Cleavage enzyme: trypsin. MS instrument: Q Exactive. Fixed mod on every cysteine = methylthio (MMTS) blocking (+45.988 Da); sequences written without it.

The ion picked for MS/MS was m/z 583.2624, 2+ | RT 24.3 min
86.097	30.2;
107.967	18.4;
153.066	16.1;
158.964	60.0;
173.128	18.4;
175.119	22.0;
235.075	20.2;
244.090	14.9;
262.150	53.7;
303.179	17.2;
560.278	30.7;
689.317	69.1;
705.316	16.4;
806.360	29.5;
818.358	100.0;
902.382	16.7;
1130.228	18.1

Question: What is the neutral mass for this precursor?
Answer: A neutral mass of 1164.510 Da follows from (m/z − 1.00728) × 2.

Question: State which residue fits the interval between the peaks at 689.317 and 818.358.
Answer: With a residue mass of 129.043, glutamate (E) matches the gap of 129.041.

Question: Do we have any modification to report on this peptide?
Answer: Yes (oxidation on M3).

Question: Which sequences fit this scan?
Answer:
1. LSM[Oxidation]EEEQQR [99%]

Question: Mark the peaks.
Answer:
y6	818.358
y5	689.317
y4	560.278
Imm-L/I	86.097
y1	175.119
SM[Oxidation] internal	235.075
a2	173.128
y2	303.179

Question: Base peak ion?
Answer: At m/z 818.358 the ion is y6, which denotes the last 6 residues (EEEQQR), charge 1+.

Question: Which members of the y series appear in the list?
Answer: y1, y2, y4, y5 and y6.

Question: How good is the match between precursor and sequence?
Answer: That is an error of +1.8 ppm, since the calculated m/z is 583.2613.

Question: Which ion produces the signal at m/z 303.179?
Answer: The annotation at m/z 303.179 is y2, which stands for the last 2 residues (QR), charge 1+.